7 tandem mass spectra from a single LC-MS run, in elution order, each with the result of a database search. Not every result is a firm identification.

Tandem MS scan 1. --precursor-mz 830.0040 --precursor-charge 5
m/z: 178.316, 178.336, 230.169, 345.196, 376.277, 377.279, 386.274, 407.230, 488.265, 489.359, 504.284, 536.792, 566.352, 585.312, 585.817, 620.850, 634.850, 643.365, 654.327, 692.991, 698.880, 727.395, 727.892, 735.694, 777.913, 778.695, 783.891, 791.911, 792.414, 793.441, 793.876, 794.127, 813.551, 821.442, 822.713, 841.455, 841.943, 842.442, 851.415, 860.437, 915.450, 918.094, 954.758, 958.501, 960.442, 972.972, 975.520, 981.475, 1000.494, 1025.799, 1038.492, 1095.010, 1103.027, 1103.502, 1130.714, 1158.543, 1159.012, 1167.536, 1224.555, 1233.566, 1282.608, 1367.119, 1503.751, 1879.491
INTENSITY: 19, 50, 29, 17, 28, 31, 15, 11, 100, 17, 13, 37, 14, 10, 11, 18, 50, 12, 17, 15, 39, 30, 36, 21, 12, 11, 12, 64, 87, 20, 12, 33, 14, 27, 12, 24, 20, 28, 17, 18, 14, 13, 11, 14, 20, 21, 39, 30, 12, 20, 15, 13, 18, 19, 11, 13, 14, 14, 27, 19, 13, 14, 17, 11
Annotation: {"860.437": "y15²⁺", "981.475": "y17²⁺", "692.991": "y18³⁺", "1103.027": "y20²⁺", "1167.536": "y21²⁺", "778.695": "y21³⁺", "1282.608": "y23²⁺", "386.274": "b1", "975.520": "b6", "488.265": "b6²⁺", "536.792": "b7²⁺", "585.312": "b8²⁺", "634.850": "b9²⁺", "698.880": "b10²⁺", "727.395": "b11²⁺", "791.911": "b12²⁺", "841.455": "b13²⁺", "851.415": "y15-H2O²⁺", "915.450": "y16-H2O²⁺", "972.972": "y17-NH3²⁺", "1158.543": "y21-H2O²⁺", "1159.012": "y21-NH3²⁺", "1224.555": "y22-NH3²⁺", "1367.119": "y25-NH3²⁺", "958.501": "b6-NH3", "1233.566": "b21-H2O²⁺", "230.169": "intact tag", "585.817": "b8²⁺+i", "727.892": "b11²⁺+i", "792.414": "b12²⁺+i"}
Putative IDs:
- (+229.16)-RPQYSNPPVQGEVMEGADNQGAGEQGRPVRQN(+0.98)MYR	very low
- (+229.16)-RPQYSNPPVQGEVMEGADN(+0.98)QGAGEQGRPVRQNMYR	very low
- (+229.16)-RPQYSNPPVQGEVMEGADNQGAGEQ(+0.98)GRPVRQNMYR	very low
- (+229.16)-RPQYSNPPVQGEVMEGADNQGAGEQGRPVRQ(+0.98)NMYR	very low
Localization is not certain.

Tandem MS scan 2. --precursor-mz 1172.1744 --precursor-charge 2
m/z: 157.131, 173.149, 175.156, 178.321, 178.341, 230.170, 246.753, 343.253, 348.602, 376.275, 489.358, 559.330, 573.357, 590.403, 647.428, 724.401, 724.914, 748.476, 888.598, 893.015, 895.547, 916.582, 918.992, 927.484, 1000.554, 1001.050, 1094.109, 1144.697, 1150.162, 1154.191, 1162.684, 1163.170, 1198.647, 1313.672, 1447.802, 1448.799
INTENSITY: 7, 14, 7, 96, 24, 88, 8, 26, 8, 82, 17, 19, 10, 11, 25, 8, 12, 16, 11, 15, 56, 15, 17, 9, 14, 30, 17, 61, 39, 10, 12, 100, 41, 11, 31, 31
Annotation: {"376.275": "y1", "489.358": "y2", "590.403": "y3", "647.428": "y4", "748.476": "y5", "895.547": "y6", "1198.647": "y9", "1313.672": "y10", "1000.554": "y14²⁺", "343.253": "b1", "559.330": "b3", "916.582": "b4", "1144.697": "b6", "1447.802": "b9", "724.401": "b9²⁺", "927.484": "b13²⁺", "918.992": "b13-NH3²⁺", "1163.170": "precursor-NH3²⁺", "230.170": "intact tag", "1001.050": "y14²⁺+i", "1448.799": "b9+i"}
Putative IDs:
- (+229.16)-LSEK(+229.16)LDSTDFTGTIK(+229.16) picked at isotope +1	high
Chemical formula: C96[13C]12H179N20[15N]3O33; Calculated mass: 2341.3349 Da; Bonds covered: 11 of 14; From protein: Transferrin receptor protein 1 (TFRC, P02786); Residues the ladder does not order: S2-E3, S7-D9

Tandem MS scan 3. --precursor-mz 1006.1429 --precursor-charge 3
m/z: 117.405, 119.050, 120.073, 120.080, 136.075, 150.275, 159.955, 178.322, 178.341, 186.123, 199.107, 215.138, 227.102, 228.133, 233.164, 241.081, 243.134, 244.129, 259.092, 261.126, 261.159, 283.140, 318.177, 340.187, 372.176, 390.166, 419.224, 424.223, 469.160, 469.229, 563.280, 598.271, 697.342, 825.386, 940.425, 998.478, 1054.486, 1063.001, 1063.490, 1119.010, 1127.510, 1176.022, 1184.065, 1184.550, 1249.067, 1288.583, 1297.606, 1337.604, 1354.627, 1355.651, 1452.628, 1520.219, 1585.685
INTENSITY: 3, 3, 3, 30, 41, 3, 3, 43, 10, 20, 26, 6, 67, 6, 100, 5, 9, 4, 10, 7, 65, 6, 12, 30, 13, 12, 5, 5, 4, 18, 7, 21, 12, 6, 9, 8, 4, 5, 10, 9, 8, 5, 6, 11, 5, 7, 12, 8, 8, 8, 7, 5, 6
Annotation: {"340.187": "y6²⁺", "1054.486": "y9", "1249.067": "y23²⁺", "120.080": "imm(F)"}
Putative IDs:
- (+229.16)-DSSGTAVAPEN(+0.98)RHQPPSTNC(+57.02)FGGRSR picked at isotope +1	very low
- (+229.16)-DSSGTAVAPENRHQ(+0.98)PPSTNC(+57.02)FGGRSR picked at isotope +1	very low
- (+229.16)-DSSGTAVAPENRHQPPSTN(+0.98)C(+57.02)FGGRSR picked at isotope +1	very low
- (+229.16)-DSSGTAVAPENRHQPPSTNC(+57.02)FGGRSR picked at isotope +2	very low
A deamidated peptide is hard to tell from a heavier isotope of the unmodified one.

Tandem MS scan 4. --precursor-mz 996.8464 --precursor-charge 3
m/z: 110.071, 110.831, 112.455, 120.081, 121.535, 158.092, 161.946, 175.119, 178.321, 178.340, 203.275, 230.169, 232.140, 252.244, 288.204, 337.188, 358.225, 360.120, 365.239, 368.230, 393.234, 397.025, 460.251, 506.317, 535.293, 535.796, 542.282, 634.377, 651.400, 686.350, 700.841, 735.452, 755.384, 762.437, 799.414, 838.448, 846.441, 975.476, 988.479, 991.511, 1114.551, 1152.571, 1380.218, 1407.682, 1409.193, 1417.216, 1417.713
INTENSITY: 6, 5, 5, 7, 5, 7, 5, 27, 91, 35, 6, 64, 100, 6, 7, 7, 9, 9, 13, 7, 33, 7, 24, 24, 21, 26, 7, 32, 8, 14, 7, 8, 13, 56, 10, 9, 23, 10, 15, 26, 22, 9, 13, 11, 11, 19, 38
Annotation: {"175.119": "y1", "232.140": "y2", "686.350": "y6", "535.293": "y9²⁺", "393.234": "b1", "506.317": "b2", "634.377": "b3", "762.437": "b4", "158.092": "y1-NH3", "365.239": "a1", "230.169": "intact tag", "535.796": "y9²⁺+i"}
Putative IDs:
- (+229.16)-YLQQPGC(+57.02)LLVGTNMDNRLPLEN(+0.98)GR	fairly high
Chemical formula: C125[13C]4H211N36[15N]O40S2; Calculated mass: 2987.5160 Da; Bonds covered: 8 of 23; From protein: Glycerol-3-phosphate phosphatase (PGP, A6NDG6); Residues the ladder does not order: P5-D15, N16-L18, P19-N22

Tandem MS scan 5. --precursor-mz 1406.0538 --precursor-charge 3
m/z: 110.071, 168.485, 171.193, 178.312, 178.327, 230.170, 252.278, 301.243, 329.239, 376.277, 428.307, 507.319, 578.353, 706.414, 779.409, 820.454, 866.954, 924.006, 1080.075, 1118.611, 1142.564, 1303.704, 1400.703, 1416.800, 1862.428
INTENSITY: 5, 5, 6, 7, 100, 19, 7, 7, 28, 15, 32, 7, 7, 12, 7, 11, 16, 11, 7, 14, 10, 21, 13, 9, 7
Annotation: {"376.277": "y1", "507.319": "y2", "578.353": "y3", "706.414": "y4", "820.454": "y5", "1118.611": "y8", "1303.704": "y10", "1416.800": "y11", "329.239": "b1", "428.307": "b2", "866.954": "b14²⁺", "301.243": "a1", "110.071": "imm(H)", "230.170": "intact tag"}
Putative IDs:
- (+229.16)-VVPENLGLQEGTHELC(+57.02)YNTAC(+57.02)ALIGQGQLNQAMK(+229.16) picked at isotope +1	fairly high
Chemical formula: C175[13C]8H298N48[15N]2O57S3; Calculated mass: 4214.1328 Da; Bonds covered: 11 of 33; From protein: Signal recognition particle subunit SRP72 (SRP72, O76094); Residues the ladder does not order: P3-E14, L15-L23, G25-Q26, G27-L29

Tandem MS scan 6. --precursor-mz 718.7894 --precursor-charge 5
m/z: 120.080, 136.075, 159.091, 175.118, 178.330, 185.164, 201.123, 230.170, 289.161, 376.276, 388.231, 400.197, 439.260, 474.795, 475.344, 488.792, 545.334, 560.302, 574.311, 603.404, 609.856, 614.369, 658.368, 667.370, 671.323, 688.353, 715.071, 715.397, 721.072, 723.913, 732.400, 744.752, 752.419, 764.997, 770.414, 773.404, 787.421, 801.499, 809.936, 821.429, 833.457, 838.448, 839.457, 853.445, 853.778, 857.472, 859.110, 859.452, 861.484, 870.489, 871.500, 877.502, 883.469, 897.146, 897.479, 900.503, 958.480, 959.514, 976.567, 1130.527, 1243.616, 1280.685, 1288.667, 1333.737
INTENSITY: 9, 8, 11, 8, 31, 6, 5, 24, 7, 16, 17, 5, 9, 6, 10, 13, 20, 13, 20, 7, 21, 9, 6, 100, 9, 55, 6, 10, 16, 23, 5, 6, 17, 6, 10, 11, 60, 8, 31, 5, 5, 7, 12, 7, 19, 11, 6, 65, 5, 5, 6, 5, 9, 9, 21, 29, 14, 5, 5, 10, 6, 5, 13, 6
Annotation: {"175.118": "y1", "289.161": "y2", "388.231": "y3", "574.311": "y4", "688.353": "y5", "787.421": "y6", "900.503": "y7", "877.502": "b5", "439.260": "b5²⁺", "976.567": "b6", "488.792": "b6²⁺", "545.334": "b7²⁺", "609.856": "b8²⁺", "1333.737": "b9", "667.370": "b9²⁺", "723.913": "b10²⁺", "752.419": "b11²⁺", "809.936": "b12²⁺", "838.448": "b13²⁺", "721.072": "b15³⁺", "744.752": "b16³⁺", "1288.667": "b19²⁺", "859.452": "b19³⁺", "897.146": "b20³⁺", "671.323": "y5-NH3", "883.469": "y7-NH3", "658.368": "b9-H2O²⁺", "715.397": "b10-NH3²⁺", "400.197": "int(VNW)", "136.075": "imm(Y)", "159.091": "imm(W)", "230.170": "intact tag", "897.479": "b20³⁺+i"}
Putative IDs:
- (+229.16)-RYTLNVLEDLGDGQK(+229.16)ANDDIIVNWVNR picked at isotope +1	high
Chemical formula: C152[13C]8H256N42[15N]2O49; Calculated mass: 3587.9102 Da; Bonds covered: 19 of 26; From protein: Plastin-3 (PLS3, P13797); Residues the ladder does not order: R1-N5, Q14-K15, N17-D19

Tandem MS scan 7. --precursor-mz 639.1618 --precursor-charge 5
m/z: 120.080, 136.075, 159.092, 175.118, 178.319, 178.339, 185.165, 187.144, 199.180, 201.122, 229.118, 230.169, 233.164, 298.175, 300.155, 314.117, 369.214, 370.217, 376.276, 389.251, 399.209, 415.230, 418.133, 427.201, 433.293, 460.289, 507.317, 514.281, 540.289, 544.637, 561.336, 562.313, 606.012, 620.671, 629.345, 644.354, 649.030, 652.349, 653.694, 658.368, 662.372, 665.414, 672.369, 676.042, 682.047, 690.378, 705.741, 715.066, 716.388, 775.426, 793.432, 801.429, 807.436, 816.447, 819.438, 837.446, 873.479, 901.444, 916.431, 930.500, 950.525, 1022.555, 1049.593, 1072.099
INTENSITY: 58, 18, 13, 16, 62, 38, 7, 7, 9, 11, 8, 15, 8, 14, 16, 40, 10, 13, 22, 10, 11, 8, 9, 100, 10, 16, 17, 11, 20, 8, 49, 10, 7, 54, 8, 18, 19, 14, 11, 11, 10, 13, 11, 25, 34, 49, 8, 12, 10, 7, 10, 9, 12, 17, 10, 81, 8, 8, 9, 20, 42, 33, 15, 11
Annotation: {"175.118": "y1", "389.251": "y3", "460.289": "y4", "561.336": "y5", "690.378": "y6", "837.446": "y7", "950.525": "y8", "1049.593": "y9", "716.388": "b8²⁺", "816.447": "b10²⁺", "544.637": "b10³⁺", "930.500": "b12²⁺", "620.671": "b12³⁺", "658.368": "b13³⁺", "1022.555": "b14²⁺", "682.047": "b14³⁺", "1072.099": "b15²⁺", "715.066": "b15³⁺", "672.369": "y6-H2O", "819.438": "y7-H2O", "807.436": "b10-H2O²⁺", "201.122": "int(TV)", "229.118": "int(LD)", "300.155": "int(DLA)", "120.080": "imm(F)", "230.169": "intact tag"}
Putative IDs:
- IK(+229.16)EDEDDK(+229.16)TVLDLAVVLFETATLR	high
Chemical formula: C137[13C]8H241N31[15N]2O46; Calculated mass: 3190.7743 Da; Bonds covered: 13 of 23; From protein: Endoplasmin (HSP90B1, P14625); Residues the ladder does not order: I1-K8, T9-V10, L11-D12, T22-L23

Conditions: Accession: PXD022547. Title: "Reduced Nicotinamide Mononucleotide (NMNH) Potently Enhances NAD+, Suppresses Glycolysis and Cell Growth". Species of origin: Homo sapiens. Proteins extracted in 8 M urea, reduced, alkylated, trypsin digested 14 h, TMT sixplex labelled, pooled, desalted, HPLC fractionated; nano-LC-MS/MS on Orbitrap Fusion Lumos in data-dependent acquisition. The sample: material: cultured cells. Proteins were cut into peptides with trypsin. Run on Orbitrap Fusion Lumos, fragmented with HCD.